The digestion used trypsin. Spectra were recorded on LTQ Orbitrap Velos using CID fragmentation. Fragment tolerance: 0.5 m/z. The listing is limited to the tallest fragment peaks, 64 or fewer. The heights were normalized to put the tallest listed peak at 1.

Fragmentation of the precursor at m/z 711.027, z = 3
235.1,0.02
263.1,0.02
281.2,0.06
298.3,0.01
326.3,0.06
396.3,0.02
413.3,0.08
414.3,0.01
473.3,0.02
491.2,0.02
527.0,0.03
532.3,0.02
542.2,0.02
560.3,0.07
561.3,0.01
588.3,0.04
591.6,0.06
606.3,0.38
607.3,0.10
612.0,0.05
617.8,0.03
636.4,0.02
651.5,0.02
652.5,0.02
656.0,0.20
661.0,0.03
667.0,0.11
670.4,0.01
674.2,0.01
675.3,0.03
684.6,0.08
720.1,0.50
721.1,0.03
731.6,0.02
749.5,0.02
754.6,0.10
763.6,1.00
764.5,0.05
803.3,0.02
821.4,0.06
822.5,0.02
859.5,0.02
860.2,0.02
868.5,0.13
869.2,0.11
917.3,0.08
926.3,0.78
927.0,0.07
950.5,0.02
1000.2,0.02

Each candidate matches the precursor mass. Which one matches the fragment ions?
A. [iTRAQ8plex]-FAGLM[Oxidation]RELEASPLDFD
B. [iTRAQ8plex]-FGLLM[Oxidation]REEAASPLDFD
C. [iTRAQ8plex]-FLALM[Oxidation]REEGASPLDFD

The peptide is [iTRAQ8plex]-FLALM[Oxidation]REEGASPLDFD (C). b and y ion matches: 9 for A, 9 for B and 17 for C.

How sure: very high
Fragment assignments: y2 = 281.2 | y5 = 606.3 | y8 = 821.4 | y9 = 950.5 | b6++ = 527.0 | b7++ = 591.6 | b8++ = 656.0 | b9++ = 684.6 | b10++ = 720.1 | b11++ = 763.6 | b14++ = 926.3 | y2-H2O = 263.1 | y5-H2O = 588.3 | b11-H2O++ = 754.6 | b13-H2O++ = 859.5 | b14-H2O++ = 917.3 | b13++ or a5 = 868.5 | y5 isotope = 607.3 | y8 isotope = 822.5